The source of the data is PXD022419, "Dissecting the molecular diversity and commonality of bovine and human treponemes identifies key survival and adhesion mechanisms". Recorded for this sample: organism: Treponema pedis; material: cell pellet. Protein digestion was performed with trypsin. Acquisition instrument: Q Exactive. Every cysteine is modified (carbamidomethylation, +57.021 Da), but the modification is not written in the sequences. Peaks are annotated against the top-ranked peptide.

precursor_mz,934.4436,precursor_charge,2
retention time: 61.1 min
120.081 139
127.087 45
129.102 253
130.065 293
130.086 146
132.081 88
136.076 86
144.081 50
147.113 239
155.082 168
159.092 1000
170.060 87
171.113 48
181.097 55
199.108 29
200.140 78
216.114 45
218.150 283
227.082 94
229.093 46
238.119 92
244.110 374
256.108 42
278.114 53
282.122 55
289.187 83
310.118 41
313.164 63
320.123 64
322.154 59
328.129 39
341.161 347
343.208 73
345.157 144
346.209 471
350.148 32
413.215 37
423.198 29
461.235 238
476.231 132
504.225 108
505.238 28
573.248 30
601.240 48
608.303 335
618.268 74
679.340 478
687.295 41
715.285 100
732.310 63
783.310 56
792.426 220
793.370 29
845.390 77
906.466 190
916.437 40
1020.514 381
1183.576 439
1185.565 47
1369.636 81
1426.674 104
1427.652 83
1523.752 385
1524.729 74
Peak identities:
147.113: y1
218.150: y2
289.187: y3
346.209: y4
461.235: y5
608.303: y6
679.340: y7
792.426: y8
906.466: y9
1020.514: y10
1183.576: y11
1426.674: y13
244.110: b2
345.157: b3
129.102: y1-H2O
130.086: y1-NH3
200.140: y2-H2O
216.114: a2
127.087: internal PG-CO
155.082: internal PG
171.113: internal TP-CO
181.097: internal TP-H2O
199.108: internal TP
229.093: internal NN
278.114: internal YN
320.123: internal FDG
322.154: internal WY-CO
341.161: internal PGW
350.148: internal WY
413.215: internal NNLA
504.225: internal PGWY
505.238: internal YNNL
618.268: internal PGWYN
732.310: internal PGWYNN
120.081: imm(F)
136.076: imm(Y)
159.092: imm(W)
Candidates: {"WGTPGWYNNLAFDGAAK": "99%"}
Calculated monoisotopic mass: 1866.8689 Da; Error: +2.0 ppm; Explained intensity: 75%; From protein: Trans-2-enoyl-CoA reductase [NADH] (fabV, S5ZPF0); Protein positions: 87-103; Order not shown by the fragments: W1-G2, G5-W6